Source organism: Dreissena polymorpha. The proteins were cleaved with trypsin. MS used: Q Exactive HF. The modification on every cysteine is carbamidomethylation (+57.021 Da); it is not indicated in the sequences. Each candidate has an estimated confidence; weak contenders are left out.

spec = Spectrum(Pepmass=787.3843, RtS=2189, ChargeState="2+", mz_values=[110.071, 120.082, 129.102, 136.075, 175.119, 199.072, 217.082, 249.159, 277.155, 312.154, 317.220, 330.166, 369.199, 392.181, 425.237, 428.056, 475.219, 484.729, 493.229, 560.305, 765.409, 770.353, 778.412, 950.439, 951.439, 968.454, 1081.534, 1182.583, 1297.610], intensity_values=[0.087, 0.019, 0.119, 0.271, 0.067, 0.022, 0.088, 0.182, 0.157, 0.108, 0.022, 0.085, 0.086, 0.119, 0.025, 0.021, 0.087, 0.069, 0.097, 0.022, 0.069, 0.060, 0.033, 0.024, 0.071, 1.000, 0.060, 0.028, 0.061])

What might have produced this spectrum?
#1 YLDTLPTTGNEHGR, probability 0.99

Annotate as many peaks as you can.
H immonium at 110.071; Y immonium at 136.075; y1 at 175.119; int. DT-H2O at 199.072; int. DT at 217.082; a2 at 249.159; b2 at 277.155; int. LDT-H2O at 312.154; int. LDT at 330.166; y3 at 369.199; b3 at 392.181; b4-H2O at 475.219; y9^2 at 484.729; b4 at 493.229; y7 at 770.353; y9-H2O at 950.439; y9 at 968.454; y10 at 1081.534; y11 at 1182.583; y12 at 1297.610

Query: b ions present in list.
b2, b3 and b4.

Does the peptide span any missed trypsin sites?
None were missed.